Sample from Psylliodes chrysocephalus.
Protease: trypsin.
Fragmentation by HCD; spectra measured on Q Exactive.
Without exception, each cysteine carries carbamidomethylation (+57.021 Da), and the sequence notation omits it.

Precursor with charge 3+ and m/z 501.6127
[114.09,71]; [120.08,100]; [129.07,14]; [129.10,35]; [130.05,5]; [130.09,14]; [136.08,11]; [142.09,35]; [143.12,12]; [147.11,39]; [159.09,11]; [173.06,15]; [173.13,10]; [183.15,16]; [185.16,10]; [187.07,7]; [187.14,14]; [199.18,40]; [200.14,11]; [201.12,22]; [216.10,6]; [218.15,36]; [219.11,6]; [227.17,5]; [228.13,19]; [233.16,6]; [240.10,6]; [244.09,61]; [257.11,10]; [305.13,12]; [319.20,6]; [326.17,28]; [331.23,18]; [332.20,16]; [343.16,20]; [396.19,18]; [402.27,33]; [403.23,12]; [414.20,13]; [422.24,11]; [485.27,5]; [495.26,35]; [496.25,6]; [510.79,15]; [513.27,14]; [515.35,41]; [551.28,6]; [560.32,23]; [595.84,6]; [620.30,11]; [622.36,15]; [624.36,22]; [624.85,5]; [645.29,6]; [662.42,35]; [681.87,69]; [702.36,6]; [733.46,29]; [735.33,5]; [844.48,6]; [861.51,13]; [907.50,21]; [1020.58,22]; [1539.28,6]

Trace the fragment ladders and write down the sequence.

The precursor, m/z 501.6127 with charge state 3+, has neutral mass 1501.816 Da.

The y series is read from the C-terminus and starts from water plus a proton (19.018):
y1 147.11: +128.09 = K
y2 218.15: +71.04 = A
y3 331.23: +113.08 = L/I
y4 402.27: +71.04 = A
y5 515.35: +113.08 = L/I
y6 662.42: +147.07 = F
y7 733.46: +71.04 = A
y8 861.51: +128.05 = Q
The gap from the last y ion to the whole peptide (MH+) is 641.31, which corresponds to residues not identified by this step

b fragments, read from the N-terminus, starting with one proton (1.007):
b? 187.07: +186.06 = tentatively W, or A + D, or E + G, order unknown
b? 414.20: +227.13 = tentatively A + R, or L/I + N, or Q + V, order unknown
b? 513.27: +99.07 = V

Between the cleavages of b 513.27 and y 861.51, by the precursor mass: 129.05 = E

From these steps alone: (186.06 Da)(227.13 Da)VEQAFLALAK. Leu and Ile weigh the same, so both are written L.

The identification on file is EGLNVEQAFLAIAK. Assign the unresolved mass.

- EG: calculated 186.064, observed 186.06
- LN: calculated 227.127, observed 227.13
The peptide's calculated mass is 1501.814 Da.

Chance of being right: 0.99
Matched peaks:
147.11 y1
218.15 y2
331.23 y3
402.27 y4
515.35 y5
662.42 y6
733.46 y7
861.51 y8
187.07 b2
414.20 b4
513.27 b5
129.10 y1-18
130.09 y1-17
200.14 y2-18
201.12 y2-17
396.19 b4-18
495.26 b5-18
485.27 a5
332.20 internal AFL
343.16 internal NVE
120.08 imm. F